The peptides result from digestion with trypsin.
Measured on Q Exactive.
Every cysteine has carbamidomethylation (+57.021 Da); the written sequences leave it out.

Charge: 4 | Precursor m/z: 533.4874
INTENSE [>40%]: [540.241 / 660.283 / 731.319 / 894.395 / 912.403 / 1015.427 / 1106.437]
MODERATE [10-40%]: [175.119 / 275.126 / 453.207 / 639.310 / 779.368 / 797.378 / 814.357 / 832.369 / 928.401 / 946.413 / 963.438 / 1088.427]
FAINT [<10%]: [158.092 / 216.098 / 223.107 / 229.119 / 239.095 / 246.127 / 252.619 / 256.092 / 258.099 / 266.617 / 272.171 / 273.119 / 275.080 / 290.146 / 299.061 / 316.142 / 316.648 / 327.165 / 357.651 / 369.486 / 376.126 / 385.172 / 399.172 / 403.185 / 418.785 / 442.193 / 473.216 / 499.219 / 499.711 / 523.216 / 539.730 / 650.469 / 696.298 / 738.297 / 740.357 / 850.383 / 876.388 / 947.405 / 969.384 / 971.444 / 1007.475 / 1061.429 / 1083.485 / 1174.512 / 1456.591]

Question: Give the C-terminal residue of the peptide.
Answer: Residue: arginine (R).

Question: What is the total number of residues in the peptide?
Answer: Peptide length = 18 residues.

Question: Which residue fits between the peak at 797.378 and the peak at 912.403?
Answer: Gap: 115.025 | Match: aspartate (D) | Residue mass: 115.027

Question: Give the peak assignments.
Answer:
175.119	y1
290.146	y2
453.207	y3
540.241	y4
639.310	y5
740.357	y6
797.378	y7
912.403	y8
499.219	y17++++
275.126	b2
403.185	b3
266.617	b4++
660.283	b5
731.319	b6
832.369	b7
946.413	b8
316.142	b8+++
1106.437	b9
369.486	b9+++
696.298	b12++
158.092	y1-NH3
273.119	y2-NH3
523.216	y4-NH3
779.368	y7-H2O
894.395	y8-H2O
1007.475	y9-H2O
385.172	b3-H2O
357.651	b6-NH3++
814.357	b7-H2O
928.401	b8-H2O
1088.427	b9-H2O
738.297	b13-NH3++
216.098	internal-TN
229.119	internal-ID
275.080	internal-NC
376.126	internal-TNC

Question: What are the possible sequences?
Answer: HHQEQATNCIDGTVSYDR
ID confidence: confident, 99%